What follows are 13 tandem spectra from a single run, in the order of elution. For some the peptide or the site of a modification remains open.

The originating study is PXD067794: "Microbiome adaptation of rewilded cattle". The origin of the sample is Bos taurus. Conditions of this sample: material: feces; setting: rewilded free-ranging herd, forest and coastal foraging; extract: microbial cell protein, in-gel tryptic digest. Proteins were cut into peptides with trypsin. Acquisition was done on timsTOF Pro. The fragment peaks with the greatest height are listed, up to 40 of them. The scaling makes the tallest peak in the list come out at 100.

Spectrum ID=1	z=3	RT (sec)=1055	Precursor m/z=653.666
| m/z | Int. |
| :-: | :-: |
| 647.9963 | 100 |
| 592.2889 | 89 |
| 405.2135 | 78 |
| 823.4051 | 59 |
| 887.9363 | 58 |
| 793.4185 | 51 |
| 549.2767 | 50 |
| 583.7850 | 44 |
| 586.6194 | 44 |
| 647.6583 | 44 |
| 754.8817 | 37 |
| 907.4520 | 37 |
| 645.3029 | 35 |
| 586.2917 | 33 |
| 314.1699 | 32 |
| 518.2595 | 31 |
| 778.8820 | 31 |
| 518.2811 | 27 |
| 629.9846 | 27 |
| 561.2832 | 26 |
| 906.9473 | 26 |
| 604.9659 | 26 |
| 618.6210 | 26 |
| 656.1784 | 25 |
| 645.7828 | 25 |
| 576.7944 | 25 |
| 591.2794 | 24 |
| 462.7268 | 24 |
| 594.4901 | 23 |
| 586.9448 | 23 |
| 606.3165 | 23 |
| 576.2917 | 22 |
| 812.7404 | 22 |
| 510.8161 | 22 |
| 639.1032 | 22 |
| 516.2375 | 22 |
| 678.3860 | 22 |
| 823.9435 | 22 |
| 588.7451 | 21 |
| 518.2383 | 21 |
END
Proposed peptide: ALEHKVDLEDYKN[Deamidated]QQK
Chance of being right: 0.55
Runners-up: ALEHKVDLEDYKNQQ[Deamidated]K (prob. 0.25); ALEHKVDLEDYKNQ[Deamidated]QK (prob. 0.15)
Positional isomers that this scan does not fully resolve.
Labelled peaks for the first candidate:
m/z 518.26: y4
m/z 405.21: y6++ +YK
m/z 462.73: y7++ +D
m/z 583.79: y9++ +LE
m/z 754.88: y12++ +KVD
m/z 823.41: y13++ +H
m/z 549.28: y13+++
m/z 887.94: y14++ +E
m/z 592.29: y14+++
m/z 629.98: y15+++ +L
m/z 314.17: b3 +ALE
m/z 678.39: b6 +HKV
m/z 793.42: b7 +D
m/z 518.28: b9++ +LE
m/z 778.88: b13++
m/z 906.95: b15++ +QQ
m/z 518.24: y8-H2O++
m/z 647.66: p-H2O+++
m/z 648.00: p-NH3+++
m/z 907.45: b15++ isotope

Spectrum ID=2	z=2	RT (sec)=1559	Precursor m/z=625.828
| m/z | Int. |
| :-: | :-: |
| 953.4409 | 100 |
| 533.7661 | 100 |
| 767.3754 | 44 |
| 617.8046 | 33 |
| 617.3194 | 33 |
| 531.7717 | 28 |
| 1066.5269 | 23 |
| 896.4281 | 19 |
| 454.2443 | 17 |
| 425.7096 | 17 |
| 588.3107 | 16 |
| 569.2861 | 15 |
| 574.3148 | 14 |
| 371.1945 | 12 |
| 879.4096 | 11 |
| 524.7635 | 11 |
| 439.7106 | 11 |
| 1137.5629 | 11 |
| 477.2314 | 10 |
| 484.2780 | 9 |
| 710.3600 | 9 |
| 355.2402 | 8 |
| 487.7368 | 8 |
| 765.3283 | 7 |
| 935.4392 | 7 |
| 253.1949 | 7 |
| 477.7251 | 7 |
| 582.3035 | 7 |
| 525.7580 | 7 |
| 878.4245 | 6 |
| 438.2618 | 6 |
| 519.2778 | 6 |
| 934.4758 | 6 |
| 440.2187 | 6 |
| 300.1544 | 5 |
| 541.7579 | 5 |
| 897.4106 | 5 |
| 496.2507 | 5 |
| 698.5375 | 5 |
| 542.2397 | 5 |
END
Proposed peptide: LAIGEGQQHQLG
Chance of being right: 0.99
Runners-up: none close
Monoisotopic mass: 1249.6415 Da; Bond coverage: 11 of 11
Labelled peaks:
m/z 454.24: y4
m/z 582.30: y5 +Q
m/z 710.36: y6 +Q
m/z 767.38: y7 +G
m/z 896.43: y8 +E
m/z 953.44: y9 +G
m/z 477.23: y9++
m/z 1066.53: y10 +I
m/z 533.77: y10++
m/z 1137.56: y11 +A
m/z 569.29: y11++
m/z 355.24: b4
m/z 484.28: b5 +E
m/z 934.48: b9
m/z 531.77: b10++ +Q
m/z 588.31: b11++ +L
m/z 300.15: y3-NH3
m/z 878.42: y8-H2O
m/z 879.41: y8-NH3
m/z 439.71: y8-H2O++
m/z 935.44: y9-H2O
m/z 524.76: y10-H2O++
m/z 617.32: p-NH3++
m/z 371.19: internal AIGE

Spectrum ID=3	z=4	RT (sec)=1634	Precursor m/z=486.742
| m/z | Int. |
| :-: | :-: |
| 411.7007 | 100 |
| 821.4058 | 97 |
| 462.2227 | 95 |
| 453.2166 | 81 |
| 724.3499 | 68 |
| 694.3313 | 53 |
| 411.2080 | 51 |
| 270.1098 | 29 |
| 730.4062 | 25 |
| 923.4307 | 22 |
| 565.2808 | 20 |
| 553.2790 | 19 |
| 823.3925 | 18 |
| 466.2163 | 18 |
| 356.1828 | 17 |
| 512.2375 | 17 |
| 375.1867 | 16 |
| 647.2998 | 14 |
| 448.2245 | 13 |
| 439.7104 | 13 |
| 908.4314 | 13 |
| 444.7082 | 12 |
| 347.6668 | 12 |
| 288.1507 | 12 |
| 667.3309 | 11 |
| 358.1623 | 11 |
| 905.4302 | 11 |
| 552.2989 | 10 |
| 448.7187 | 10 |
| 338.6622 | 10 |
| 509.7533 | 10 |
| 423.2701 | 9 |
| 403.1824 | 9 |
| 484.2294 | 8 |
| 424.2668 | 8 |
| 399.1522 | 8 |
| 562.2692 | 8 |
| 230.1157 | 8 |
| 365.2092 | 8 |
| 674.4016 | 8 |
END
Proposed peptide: GHRDVQ[Deamidated]QTLSPGDELYK
Chance of being right: 0.95
Runners-up: none close
Monoisotopic mass: 1942.9385 Da; Bond coverage: 10 of 16
Labelled peaks:
m/z 552.30: y4
m/z 667.33: y5 +D
m/z 724.35: y6 +G
m/z 821.41: y7 +P
m/z 411.21: y7++
m/z 908.43: y8 +S
m/z 466.22: b4
m/z 565.28: b5 +V
m/z 694.33: b6 +Q[Deamidated]
m/z 347.67: b6++
m/z 411.70: b7++ +Q
m/z 923.43: b8 +T
m/z 462.22: b8++
m/z 562.27: b10++ +LS
m/z 375.19: b10+++
m/z 338.66: b6-H2O++
m/z 403.18: b7-NH3++
m/z 905.43: b8-H2O
m/z 453.22: b8-H2O++
m/z 509.75: b9-H2O++
m/z 553.28: b10-H2O++
m/z 230.12: internal QT
m/z 270.11: internal PGD
m/z 358.16: internal DEL
m/z 399.15: internal PGDE
m/z 512.24: internal PGDEL

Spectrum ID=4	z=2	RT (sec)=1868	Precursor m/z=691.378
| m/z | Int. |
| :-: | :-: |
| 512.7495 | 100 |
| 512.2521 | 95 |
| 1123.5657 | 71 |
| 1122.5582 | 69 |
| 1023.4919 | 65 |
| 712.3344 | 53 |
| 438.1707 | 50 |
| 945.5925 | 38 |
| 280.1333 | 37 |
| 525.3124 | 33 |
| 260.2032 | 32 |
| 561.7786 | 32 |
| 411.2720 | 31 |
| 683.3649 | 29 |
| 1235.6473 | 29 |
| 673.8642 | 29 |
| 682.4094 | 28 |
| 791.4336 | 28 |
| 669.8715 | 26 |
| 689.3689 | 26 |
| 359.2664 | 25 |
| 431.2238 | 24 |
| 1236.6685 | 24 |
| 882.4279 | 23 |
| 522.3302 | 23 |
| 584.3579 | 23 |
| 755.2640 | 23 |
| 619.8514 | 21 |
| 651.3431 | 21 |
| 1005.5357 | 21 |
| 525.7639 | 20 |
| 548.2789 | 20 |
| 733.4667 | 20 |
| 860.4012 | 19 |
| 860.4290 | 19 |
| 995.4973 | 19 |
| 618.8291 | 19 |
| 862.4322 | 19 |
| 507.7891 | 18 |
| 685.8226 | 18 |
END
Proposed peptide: [Carbamidomethyl]-SYEGRPIYVLK
Chance of being right: 0.65
Runners-up: none close
Labelled peaks:
m/z 359.27: y3 +VLK
m/z 522.33: y4 +Y
m/z 945.59: y8
m/z 860.43: b7
m/z 1023.49: b8 +Y
m/z 512.25: b8++
m/z 1122.56: b9 +V
m/z 561.78: b9++
m/z 1235.65: b10 +L
m/z 280.13: a2
m/z 995.50: a8
m/z 512.75: b8++ isotope
m/z 1123.57: b9 isotope

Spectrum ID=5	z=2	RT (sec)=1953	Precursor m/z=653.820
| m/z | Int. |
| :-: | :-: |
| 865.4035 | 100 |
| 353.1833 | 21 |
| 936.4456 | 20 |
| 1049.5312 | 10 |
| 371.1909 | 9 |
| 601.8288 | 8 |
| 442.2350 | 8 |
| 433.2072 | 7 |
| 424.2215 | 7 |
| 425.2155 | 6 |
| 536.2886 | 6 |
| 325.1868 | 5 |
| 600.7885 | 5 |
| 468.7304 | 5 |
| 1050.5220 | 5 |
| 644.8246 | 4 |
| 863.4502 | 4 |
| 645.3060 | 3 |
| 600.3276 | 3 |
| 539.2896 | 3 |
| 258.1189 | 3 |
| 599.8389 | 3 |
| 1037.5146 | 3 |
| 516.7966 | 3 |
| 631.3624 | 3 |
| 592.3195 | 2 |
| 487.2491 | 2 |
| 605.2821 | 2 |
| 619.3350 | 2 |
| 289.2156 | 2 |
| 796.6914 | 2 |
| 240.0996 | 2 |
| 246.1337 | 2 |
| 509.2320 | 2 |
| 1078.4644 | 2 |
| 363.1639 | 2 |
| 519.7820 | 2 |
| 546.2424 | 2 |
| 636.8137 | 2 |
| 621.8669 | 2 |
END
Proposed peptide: Q[Deamidated]QLAPYSDDLR
Chance of being right: 0.85
Runners-up: QQ[Deamidated]LAPYSDDLR (prob. 0.15)
Positional isomers that this scan does not fully resolve.
Monoisotopic mass: 1305.6201 Da; Bond coverage: 5 of 10
Labelled peaks for the first candidate:
m/z 605.28: y5
m/z 865.40: y7 +PY
m/z 433.21: y7++
m/z 936.45: y8 +A
m/z 468.73: y8++
m/z 1049.53: y9 +L
m/z 371.19: b3 +Q[Deamidated]QL
m/z 442.24: b4 +A
m/z 539.29: b5 +P
m/z 240.10: b2-H2O
m/z 353.18: b3-H2O
m/z 424.22: b4-H2O
m/z 644.82: p-H2O++
m/z 645.31: p-NH3++

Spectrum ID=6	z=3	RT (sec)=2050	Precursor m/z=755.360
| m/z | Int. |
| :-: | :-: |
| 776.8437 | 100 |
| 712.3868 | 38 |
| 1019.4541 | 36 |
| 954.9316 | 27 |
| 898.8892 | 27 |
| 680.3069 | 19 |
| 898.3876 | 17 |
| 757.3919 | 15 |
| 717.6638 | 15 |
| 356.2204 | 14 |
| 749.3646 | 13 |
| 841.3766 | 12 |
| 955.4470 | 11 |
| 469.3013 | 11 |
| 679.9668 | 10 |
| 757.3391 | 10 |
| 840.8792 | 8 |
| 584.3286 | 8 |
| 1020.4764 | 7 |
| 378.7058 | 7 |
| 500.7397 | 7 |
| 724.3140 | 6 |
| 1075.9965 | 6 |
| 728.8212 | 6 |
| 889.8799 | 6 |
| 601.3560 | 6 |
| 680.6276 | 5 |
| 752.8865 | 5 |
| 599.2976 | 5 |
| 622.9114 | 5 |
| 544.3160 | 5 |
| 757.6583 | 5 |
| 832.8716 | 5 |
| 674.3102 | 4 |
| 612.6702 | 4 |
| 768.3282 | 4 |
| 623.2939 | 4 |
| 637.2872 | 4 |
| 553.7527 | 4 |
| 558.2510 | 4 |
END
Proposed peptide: LLELDQPPQDDEDPDSPK[Carbamidomethyl]R
Chance of being right: 0.65
Runners-up: none close
Labelled peaks:
m/z 544.32: y4
m/z 378.71: y6++ +PD
m/z 500.74: y8++ +ED
m/z 558.25: y9++ +D
m/z 776.84: y13++
m/z 840.88: y14++ +Q
m/z 898.39: y15++ +D
m/z 954.93: y16++ +L
m/z 1019.45: y17++ +E
m/z 679.97: y17+++
m/z 1076.00: y18++ +L
m/z 717.66: y18+++
m/z 356.22: b3 +LLE
m/z 469.30: b4 +L
m/z 584.33: b5 +D
m/z 712.39: b6 +Q
m/z 768.33: y13-NH3++
m/z 889.88: y15-NH3++
m/z 749.36: p-H2O+++
m/z 680.31: y17+++ isotope
m/z 841.38: y14++ isotope
m/z 898.89: y15++ isotope

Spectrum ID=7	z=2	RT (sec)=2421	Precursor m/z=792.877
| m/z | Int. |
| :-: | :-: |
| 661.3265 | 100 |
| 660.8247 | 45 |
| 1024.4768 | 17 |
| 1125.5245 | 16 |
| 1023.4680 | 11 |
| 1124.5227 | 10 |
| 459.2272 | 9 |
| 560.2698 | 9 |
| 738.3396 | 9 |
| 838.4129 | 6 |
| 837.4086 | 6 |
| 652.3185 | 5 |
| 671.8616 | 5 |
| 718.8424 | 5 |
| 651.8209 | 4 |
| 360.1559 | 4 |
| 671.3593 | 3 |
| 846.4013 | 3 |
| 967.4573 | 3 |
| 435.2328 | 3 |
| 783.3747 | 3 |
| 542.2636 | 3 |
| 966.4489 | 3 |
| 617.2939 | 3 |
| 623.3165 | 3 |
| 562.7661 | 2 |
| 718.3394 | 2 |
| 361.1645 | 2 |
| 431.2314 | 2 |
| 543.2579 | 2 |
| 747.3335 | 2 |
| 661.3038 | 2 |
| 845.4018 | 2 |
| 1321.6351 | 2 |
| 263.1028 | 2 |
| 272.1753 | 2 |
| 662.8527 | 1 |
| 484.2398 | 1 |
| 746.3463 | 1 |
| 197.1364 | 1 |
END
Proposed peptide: FDPVTGEVN[Deamidated]STYPR via the M+2 peak
Chance of being right: 0.90
Runners-up: none close
Monoisotopic mass: 1581.7311 Da; Bond coverage: 11 of 13
Labelled peaks:
m/z 272.18: y2 +PR
m/z 435.23: y3 +Y
m/z 623.32: y5 +ST
m/z 738.34: y6 +N[Deamidated]
m/z 837.41: y7 +V
m/z 966.45: y8 +E
m/z 1023.47: y9 +G
m/z 1124.52: y10 +T
m/z 562.77: y10++
m/z 660.82: y12++ +PV
m/z 718.34: y13++ +D
m/z 263.10: b2 +FD
m/z 360.16: b3 +P
m/z 459.23: b4 +V
m/z 560.27: b5 +T
m/z 617.29: b6 +G
m/z 746.35: b7 +E
m/z 845.40: b8 +V
m/z 651.82: y12-H2O++
m/z 652.32: y12-NH3++
m/z 542.26: b5-H2O
m/z 431.23: a4
m/z 783.37: p-NH3++
m/z 484.24: internal PVTGE
m/z 661.33: y12++ isotope
m/z 718.84: y13++ isotope
m/z 838.41: y7 isotope
m/z 846.40: b8 isotope
m/z 967.46: y8 isotope
m/z 1024.48: y9 isotope
m/z 1125.52: y10 isotope

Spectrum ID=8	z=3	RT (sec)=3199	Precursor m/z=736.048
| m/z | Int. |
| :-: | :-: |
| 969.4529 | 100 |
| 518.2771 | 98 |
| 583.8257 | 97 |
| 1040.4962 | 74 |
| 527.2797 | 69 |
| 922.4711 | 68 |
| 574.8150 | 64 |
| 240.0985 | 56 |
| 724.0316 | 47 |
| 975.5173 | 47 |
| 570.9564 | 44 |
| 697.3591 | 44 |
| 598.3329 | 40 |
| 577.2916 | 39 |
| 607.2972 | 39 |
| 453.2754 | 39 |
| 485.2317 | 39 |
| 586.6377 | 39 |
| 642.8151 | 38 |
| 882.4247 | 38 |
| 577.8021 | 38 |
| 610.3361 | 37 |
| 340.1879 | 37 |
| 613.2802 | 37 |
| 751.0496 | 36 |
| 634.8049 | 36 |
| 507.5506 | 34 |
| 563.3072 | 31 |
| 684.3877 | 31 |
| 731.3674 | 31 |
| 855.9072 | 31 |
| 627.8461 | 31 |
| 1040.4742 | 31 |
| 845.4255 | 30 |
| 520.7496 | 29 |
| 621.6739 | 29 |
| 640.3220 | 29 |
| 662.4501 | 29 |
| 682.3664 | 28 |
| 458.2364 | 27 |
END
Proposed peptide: EQTGGKIPELLASGM[Dioxidation]VDSLTK
Chance of being right: 0.40
Runners-up: none close
Labelled peaks:
m/z 563.31: y5
m/z 882.42: y8 +GM[Dioxidation]V
m/z 969.45: y9 +S
m/z 485.23: y9++
m/z 1040.50: y10 +A
m/z 520.75: y10++
m/z 577.29: y11++ +L
m/z 527.28: b10++
m/z 583.83: b11++ +L
m/z 240.10: b2-H2O
m/z 697.36: b7-NH3
m/z 922.47: b9-H2O
m/z 518.28: b10-H2O++
m/z 574.82: b11-H2O++
m/z 610.34: b12-H2O++
m/z 682.37: b14-H2O++
m/z 340.19: internal IPE

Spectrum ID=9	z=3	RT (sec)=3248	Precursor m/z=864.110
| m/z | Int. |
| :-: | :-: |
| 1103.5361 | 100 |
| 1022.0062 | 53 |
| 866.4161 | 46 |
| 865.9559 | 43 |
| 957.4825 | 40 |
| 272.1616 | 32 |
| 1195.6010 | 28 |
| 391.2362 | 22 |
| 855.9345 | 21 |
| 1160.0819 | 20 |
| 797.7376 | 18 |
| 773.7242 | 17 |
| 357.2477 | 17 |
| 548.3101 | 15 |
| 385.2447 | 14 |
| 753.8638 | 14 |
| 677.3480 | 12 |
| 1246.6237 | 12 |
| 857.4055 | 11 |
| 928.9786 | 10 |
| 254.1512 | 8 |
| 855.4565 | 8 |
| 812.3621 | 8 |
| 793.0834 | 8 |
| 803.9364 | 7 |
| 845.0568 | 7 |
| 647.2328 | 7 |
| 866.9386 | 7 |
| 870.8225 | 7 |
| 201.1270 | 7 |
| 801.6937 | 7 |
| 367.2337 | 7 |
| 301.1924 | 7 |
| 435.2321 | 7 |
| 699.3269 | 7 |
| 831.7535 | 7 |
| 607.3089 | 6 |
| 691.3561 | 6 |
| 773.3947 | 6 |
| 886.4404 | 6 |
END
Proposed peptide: VTALYEGFTVQNEANKYQ[Deamidated]LSVSK
Chance of being right: 0.35
Runners-up: VTALYEGFTVQNEAN[Deamidated]KYQLSVSK (prob. 0.20); VTALYEGFTVQN[Deamidated]EANKYQLSVSK (prob. 0.20); VTALYEGFTVQ[Deamidated]NEANKYQLSVSK (prob. 0.05)
Positional isomers that this scan does not fully resolve.
Labelled peaks for the first candidate:
m/z 691.36: y12++
m/z 928.98: y16++
m/z 957.48: y17++ +G
m/z 1022.01: y18++ +E
m/z 1103.54: y19++ +Y
m/z 1160.08: y20++ +L
m/z 773.72: y20+++
m/z 1195.60: y21++ +A
m/z 201.13: b2 +VT
m/z 272.16: b3 +A
m/z 385.24: b4 +L
m/z 548.31: b5 +Y
m/z 677.35: b6 +E
m/z 254.15: b3-H2O
m/z 367.23: b4-H2O
m/z 357.25: a4

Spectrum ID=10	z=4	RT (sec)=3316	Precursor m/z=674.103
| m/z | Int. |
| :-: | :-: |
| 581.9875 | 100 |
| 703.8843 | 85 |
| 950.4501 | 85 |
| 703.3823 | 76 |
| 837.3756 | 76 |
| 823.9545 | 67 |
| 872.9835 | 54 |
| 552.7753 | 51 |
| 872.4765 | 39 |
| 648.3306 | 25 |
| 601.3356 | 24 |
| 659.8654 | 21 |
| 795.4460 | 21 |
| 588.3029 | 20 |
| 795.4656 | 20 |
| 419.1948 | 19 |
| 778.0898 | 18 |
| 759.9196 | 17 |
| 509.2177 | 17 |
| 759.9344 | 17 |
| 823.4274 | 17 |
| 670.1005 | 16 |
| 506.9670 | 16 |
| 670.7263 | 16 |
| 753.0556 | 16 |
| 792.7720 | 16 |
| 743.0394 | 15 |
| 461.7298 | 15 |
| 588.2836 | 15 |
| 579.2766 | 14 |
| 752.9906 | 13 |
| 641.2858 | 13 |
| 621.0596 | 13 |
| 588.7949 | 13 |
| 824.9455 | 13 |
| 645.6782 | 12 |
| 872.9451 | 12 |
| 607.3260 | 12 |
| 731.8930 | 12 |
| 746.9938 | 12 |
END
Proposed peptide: AVEH[Carbamidomethyl]LDDLPGALSELSDLHAHKLR
Chance of being right: 0.20
Runners-up: [Carbamidomethyl]-AVEHLDDLPGALSELSDLHAHKLR (prob. 0.10)
Positional isomers that this scan does not fully resolve.
Labelled peaks for the first candidate:
m/z 659.87: y11++
m/z 703.38: y12++ +S
m/z 759.92: y13++ +L
m/z 795.45: y14++ +A
m/z 823.95: y15++ +G
m/z 872.48: y16++ +P
m/z 581.99: y16+++
m/z 607.33: b5
m/z 837.38: b7 +DD
m/z 419.19: b7++
m/z 950.45: b8 +L
m/z 552.78: b10++ +PG
m/z 588.28: b11++ +A
m/z 579.28: b11-H2O++
m/z 703.88: y12++ isotope
m/z 872.98: y16++ isotope

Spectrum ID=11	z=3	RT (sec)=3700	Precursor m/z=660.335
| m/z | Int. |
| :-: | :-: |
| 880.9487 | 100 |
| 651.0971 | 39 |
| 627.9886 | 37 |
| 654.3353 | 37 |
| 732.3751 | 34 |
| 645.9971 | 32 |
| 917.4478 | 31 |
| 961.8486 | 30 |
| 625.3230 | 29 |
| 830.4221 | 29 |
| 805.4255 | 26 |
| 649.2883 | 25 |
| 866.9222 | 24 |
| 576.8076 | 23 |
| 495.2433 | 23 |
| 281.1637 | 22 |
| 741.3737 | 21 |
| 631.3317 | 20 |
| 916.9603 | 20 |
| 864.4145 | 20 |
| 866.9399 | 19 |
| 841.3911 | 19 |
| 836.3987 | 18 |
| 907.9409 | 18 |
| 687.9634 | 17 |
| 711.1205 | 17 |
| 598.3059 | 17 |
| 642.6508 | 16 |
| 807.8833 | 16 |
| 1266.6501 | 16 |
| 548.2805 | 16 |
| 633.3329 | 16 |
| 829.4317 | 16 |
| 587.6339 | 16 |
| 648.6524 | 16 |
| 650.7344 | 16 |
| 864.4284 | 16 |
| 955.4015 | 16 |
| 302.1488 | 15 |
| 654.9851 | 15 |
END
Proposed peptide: no confident match

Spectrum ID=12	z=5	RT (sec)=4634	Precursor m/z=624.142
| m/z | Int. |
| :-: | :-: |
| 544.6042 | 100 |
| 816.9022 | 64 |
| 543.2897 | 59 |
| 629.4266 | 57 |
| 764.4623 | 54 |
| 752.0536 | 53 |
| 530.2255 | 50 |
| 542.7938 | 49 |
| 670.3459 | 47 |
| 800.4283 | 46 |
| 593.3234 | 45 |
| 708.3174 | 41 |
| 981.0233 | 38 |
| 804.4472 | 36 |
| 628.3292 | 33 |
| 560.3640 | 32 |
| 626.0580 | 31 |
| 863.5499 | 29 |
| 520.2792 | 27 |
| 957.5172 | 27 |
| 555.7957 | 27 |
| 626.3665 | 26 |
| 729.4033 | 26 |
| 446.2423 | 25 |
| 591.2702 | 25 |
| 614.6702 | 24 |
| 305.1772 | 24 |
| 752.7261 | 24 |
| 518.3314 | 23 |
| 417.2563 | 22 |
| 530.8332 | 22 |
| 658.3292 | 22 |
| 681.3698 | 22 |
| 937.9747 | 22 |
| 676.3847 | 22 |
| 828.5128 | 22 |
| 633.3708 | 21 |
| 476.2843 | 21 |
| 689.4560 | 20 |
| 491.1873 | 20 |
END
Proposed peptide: LLSHSLLVTLASHLPSDFTPAVHASLDKF
Chance of being right: 0.60
Runners-up: none close
Labelled peaks:
m/z 542.79: y10++
m/z 593.32: y11++ +T
m/z 544.60: y15+++
m/z 752.05: y21+++
m/z 764.46: b7
m/z 863.55: b8 +V
m/z 658.33: y12-NH3++
m/z 520.28: b5-H2O
m/z 633.37: b6-H2O
m/z 957.52: b18-H2O++

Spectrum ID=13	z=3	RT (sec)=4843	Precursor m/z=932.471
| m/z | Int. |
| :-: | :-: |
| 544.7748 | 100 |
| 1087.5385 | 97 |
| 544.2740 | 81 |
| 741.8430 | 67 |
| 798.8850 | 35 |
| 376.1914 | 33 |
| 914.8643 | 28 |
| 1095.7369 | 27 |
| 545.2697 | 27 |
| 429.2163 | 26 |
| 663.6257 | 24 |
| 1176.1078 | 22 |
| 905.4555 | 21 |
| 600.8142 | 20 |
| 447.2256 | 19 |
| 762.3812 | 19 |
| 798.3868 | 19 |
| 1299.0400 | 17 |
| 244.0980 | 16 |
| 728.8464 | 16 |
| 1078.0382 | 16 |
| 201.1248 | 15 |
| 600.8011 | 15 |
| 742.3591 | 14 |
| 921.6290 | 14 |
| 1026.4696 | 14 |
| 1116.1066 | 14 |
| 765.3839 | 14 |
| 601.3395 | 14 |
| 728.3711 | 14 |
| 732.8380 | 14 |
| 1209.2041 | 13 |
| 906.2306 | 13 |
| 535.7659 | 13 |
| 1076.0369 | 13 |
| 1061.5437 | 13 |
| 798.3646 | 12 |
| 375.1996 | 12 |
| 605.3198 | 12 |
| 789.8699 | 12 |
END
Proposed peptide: unidentified